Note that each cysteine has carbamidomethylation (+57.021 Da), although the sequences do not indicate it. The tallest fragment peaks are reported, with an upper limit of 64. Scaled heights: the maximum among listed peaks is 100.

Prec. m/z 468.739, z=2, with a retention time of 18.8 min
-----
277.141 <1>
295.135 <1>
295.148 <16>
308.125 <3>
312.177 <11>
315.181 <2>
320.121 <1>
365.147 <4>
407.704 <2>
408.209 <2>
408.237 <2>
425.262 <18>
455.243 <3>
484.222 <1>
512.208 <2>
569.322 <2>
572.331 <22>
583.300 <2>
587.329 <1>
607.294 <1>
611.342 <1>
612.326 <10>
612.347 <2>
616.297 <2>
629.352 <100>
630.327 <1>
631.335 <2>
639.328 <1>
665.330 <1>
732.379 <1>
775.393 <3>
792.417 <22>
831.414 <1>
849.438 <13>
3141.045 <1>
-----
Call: SGYGFIHR, 0.99
Modified residues: none | Calculated monoisotopic mass: 935.4613 Da | Cleavages seen: 6 of 7 | Observed mass: 935.463 Da | Order not fixed by the main ion series: H7-R8
Labelled peaks: y2-NH3 (295.148), b3 (308.125), y2 (312.177), y5++ (315.181), b4 (365.147), y3-NH3 (408.237), y3 (425.262), internal GFIH (455.243), y4 (572.331), b6-H2O (607.294), y5-NH3 (612.326), y5 (629.352), y6-NH3 (775.393), y6 (792.417), y7 (849.438)

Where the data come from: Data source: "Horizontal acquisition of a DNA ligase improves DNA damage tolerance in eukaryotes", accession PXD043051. The sample derives from Adineta vaga. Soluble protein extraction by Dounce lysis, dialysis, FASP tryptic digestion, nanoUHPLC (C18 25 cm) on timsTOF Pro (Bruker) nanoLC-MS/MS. Experimental condition: material: whole animal soluble protein extract. The digest was prepared with trypsin. MS used: timsTOF Pro.